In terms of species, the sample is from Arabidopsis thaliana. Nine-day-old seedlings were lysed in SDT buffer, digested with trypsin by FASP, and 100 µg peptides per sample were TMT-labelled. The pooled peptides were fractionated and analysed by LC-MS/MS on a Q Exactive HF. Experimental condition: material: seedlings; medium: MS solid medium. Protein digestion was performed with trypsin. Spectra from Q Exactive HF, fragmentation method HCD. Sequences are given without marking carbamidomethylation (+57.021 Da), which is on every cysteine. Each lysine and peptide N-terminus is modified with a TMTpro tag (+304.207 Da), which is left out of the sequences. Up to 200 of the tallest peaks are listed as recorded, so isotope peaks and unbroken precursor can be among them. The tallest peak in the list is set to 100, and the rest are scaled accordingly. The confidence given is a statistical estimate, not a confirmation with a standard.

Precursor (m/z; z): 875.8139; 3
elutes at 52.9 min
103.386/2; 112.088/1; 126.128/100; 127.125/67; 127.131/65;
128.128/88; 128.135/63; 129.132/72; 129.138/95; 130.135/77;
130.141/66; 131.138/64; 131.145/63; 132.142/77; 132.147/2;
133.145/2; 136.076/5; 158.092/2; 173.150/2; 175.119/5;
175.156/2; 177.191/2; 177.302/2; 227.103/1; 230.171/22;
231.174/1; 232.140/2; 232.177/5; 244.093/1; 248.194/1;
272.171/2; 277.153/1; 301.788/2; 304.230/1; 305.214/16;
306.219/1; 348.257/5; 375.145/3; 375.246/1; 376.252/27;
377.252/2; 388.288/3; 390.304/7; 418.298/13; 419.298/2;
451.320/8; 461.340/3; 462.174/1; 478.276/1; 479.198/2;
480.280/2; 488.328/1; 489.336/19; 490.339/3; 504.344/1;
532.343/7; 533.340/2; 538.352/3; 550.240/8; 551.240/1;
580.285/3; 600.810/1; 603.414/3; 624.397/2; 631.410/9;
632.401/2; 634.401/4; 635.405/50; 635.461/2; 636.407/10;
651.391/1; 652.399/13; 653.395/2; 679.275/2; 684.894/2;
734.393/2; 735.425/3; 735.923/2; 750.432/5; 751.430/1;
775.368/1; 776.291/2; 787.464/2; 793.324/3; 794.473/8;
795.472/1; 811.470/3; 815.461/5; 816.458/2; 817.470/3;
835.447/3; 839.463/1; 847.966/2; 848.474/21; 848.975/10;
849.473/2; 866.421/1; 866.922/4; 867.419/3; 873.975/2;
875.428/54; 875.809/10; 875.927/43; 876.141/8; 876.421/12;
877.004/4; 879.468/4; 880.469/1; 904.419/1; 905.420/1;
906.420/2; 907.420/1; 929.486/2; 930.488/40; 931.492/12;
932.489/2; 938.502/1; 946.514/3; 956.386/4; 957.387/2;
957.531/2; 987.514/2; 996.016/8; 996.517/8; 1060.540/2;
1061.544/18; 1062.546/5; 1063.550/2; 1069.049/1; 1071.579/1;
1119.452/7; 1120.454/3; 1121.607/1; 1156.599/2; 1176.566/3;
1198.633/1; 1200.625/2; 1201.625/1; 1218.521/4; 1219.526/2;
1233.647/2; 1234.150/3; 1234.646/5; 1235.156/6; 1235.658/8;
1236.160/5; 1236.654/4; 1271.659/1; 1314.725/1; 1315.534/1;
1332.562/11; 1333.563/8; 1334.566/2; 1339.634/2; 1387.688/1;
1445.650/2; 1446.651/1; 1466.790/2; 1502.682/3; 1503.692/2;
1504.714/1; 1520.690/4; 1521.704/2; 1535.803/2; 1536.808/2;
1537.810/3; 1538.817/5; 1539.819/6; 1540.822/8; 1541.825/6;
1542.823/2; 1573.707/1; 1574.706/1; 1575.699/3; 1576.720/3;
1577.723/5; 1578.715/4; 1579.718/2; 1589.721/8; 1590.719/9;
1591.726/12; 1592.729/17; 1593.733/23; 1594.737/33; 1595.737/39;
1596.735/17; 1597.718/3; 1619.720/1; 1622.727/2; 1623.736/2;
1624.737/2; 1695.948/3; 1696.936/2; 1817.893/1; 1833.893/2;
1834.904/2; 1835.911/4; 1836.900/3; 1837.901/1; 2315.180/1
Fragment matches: 451.320 y1+, 538.352 y2+, 635.405 y3+, 750.432 y4+, 879.468 y5+, 735.425 y8++, 1695.948 y10+, 848.474 y10++, 987.514 y12++, 1069.049 y13++, 376.252 b1+, 489.336 b2+, 652.399 b3+, 815.461 b4+, 930.488 b5+, 873.975 b10++, 938.502 b11++, 996.016 b12++, 839.463 y10-H2O++, 1060.540 y13-NH3++, 348.257 a1+, 461.340 a2+, 787.464 a4+, 875.809 precursor+++, 817.470 PETGK internal, 946.514 PETGKE internal, 136.076 immonium Y, 305.214 whole tag, 126.128 reporter ion, 127.125 reporter ion, 127.131 reporter ion, 128.128 reporter ion, 128.135 reporter ion, 129.132 reporter ion, 129.138 reporter ion, 130.135 reporter ion, 130.141 reporter ion, 131.138 reporter ion, 131.145 reporter ion, 132.142 reporter ion, 132.147 reporter ion, 133.145 reporter ion, 306.219 whole tag isotope, 377.252 b1+ isotope, 490.339 b2+ isotope, 636.407 y3+ isotope, 735.923 y8++ isotope, 751.430 y4+ isotope, 816.458 b4+ isotope, 848.975 y10++ isotope, 849.473 y10++ 2nd isotope, 876.141 precursor+++ isotope, 880.469 y5+ isotope, 931.492 b5+ isotope, 932.489 b5+ 2nd isotope, 996.517 b12++ isotope
Rank 1: AIYYDPETGKEDPSK, 0.99
Modified residues: only the fixed ones
Theoretical neutral mass: 2624.4155 Da
Precursor mass error: +1.7 ppm
Explained intensity: 64%
Neutral mass: 2624.420 Da
Order taken from the database: P6-E7, T8-K10
Likely interfering peptide: INVYYNEASCGR/2 at m/z 875.43, with 175.119 y1+, 232.140 y2+, 532.343 b2+, 550.240 y5+, 631.410 b3+, 793.324 y7+, 794.473 b4+, 956.386 y8+, 957.531 b5+, 1071.579 b6+, 1119.452 y9+, 1200.625 b7+, 1218.521 y10+, 1271.659 b8+, 1332.562 y11+